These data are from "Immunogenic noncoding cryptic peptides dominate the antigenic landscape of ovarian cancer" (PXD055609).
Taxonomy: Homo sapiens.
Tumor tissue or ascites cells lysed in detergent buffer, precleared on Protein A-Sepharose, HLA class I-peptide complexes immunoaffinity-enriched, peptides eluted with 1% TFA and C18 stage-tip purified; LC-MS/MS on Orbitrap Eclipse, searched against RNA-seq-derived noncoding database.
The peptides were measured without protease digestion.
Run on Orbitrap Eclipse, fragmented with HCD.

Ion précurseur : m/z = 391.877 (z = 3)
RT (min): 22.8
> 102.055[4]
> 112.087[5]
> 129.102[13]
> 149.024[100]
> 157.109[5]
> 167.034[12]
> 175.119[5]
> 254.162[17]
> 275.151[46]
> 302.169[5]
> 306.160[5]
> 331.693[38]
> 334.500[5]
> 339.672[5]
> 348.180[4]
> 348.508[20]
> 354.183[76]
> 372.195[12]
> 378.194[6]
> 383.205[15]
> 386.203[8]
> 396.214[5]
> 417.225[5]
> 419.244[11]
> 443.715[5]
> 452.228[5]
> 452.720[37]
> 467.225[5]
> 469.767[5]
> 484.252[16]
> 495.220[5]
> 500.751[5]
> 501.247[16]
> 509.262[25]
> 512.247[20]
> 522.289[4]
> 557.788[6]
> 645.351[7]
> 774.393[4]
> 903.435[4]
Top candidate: RPEESRMRL
Confidence: confident
Molecular formula: C47H84N18O15S | Theoretical neutral mass: 1172.6084 Da | Cleavages seen: 6 of 8 | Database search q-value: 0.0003 | Neutral mass: 1172.609 Da
What each peak is:
  419.244 y3
  331.693 y5 2+
  396.214 y6 2+
  509.262 y8 2+
  254.162 b2
  383.205 b3
  512.247 b4
  378.194 b6 2+
  443.715 b7 2+
  645.351 y5-NH3
  774.393 y6-NH3
  903.435 y7-NH3
  500.751 y8-NH3 2+
  495.220 b4-NH3
  484.252 a4
  386.203 precursor-NH3 3+
  102.055 immonium E
  112.087 immonium R-NH3